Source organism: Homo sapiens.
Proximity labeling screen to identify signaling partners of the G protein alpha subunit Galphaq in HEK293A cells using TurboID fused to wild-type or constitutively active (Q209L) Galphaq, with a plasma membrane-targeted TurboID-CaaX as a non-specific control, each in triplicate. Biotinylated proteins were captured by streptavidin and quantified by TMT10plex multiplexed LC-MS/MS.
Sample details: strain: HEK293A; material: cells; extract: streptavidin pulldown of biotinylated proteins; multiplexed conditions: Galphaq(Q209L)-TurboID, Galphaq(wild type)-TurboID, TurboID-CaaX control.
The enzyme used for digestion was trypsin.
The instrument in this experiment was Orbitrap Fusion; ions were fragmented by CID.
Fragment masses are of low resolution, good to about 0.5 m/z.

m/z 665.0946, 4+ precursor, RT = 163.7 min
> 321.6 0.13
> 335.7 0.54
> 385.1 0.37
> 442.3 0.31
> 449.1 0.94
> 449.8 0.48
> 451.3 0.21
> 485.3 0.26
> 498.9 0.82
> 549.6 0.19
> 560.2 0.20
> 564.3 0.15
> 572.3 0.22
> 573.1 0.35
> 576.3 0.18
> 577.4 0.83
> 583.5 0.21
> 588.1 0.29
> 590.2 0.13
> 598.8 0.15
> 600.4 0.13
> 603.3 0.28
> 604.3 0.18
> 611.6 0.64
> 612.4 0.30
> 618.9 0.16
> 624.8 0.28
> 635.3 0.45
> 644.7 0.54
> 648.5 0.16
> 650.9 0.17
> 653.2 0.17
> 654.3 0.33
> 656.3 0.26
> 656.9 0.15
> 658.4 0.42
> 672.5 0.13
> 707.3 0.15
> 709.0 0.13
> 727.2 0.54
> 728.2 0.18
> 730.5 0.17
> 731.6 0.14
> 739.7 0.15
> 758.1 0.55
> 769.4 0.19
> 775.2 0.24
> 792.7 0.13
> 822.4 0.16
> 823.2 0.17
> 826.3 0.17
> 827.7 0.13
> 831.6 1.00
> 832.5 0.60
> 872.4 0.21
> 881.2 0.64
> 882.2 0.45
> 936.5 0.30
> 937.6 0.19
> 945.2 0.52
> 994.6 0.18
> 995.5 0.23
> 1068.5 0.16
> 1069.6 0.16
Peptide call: (tmtpro)-HVEVQVFGDHHGNAVYLFER
Confidence in the match: very strong, 99%
Also possible: none in contention
Modifications: a TMTpro tag on the N-terminus
Share of listed intensity explained: 41%
Bonds covered: 11 of 19
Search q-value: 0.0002
Source protein: Methylcrotonoyl-CoA carboxylase subunit alpha, mitochondrial (MCCC1, Q96RQ3)
Protein positions: 255-274
Measured neutral mass: 2656.349 Da
Peak annotations:
m/z 335.7: b3 2+
m/z 385.1: b4 2+
m/z 442.3: b1
m/z 451.3: y3
m/z 498.9: b6 2+
m/z 564.3: y4
m/z 572.3: b7 2+
m/z 603.3: y10 2+
m/z 611.6: b14 3+
m/z 658.4: b9 2+
m/z 727.2: y5 or b10 2+
m/z 739.7: y19 3+
m/z 758.1: y13 2+
m/z 769.4: b4
m/z 826.3: y6
m/z 831.6: y14 2+
m/z 881.2: y15 2+ or b13 2+
m/z 945.2: y16 2+
m/z 994.6: y17 2+ or y8-NH3
m/z 1068.5: y9